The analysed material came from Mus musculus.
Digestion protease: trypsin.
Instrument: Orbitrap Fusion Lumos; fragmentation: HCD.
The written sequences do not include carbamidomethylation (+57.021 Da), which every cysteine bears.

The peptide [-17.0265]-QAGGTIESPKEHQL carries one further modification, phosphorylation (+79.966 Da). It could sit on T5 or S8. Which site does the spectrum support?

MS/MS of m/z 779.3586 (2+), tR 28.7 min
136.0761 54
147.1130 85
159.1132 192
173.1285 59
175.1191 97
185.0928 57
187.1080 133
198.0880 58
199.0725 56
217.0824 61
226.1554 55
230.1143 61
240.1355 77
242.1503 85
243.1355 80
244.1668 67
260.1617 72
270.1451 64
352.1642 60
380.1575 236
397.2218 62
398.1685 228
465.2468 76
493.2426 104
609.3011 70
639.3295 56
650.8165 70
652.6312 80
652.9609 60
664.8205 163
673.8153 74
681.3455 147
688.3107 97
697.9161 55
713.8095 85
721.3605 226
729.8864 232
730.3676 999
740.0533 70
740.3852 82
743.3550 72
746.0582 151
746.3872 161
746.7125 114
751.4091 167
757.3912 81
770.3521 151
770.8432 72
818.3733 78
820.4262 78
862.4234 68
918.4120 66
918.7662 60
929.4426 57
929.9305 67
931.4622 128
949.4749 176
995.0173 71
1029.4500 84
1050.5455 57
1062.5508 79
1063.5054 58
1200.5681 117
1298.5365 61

A fit to b(5) at 398.1685 and y(7) at 918.4120 is obtained with S8 and not with T5. The position is S8, as in [-17.0265]-QAGGTIES[+79.9663]PKEHQL.

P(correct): 99%
Fragment ions: 226.16 -> internal-PK | 242.15 -> y(2)-H2O | 243.14 -> y(2)-NH3 | 260.16 -> y(2) | 380.16 -> b(5)-H2O | 397.22 -> y(3) | 398.17 -> b(5) | 493.24 -> b(6)-H2O | 639.33 -> y(12)-H3PO4^2 | 664.82 -> b(13)-H3PO4^2 | 688.31 -> y(12)^2 | 713.81 -> b(13)^2 | 730.37 -> precursor-H3PO4^2 | 751.41 -> y(6) | 770.35 -> precursor-H2O^2 | 770.84 -> precursor-NH3^2 | 820.43 -> y(7)-H3PO4 | 918.41 -> y(7) | 949.47 -> y(8)-H3PO4 | 1029.45 -> y(8)-H2O | 1062.55 -> y(9)-H3PO4 | 1063.51 -> b(11)-H3PO4 | 1200.57 -> b(12)-H3PO4 | 1298.54 -> b(12)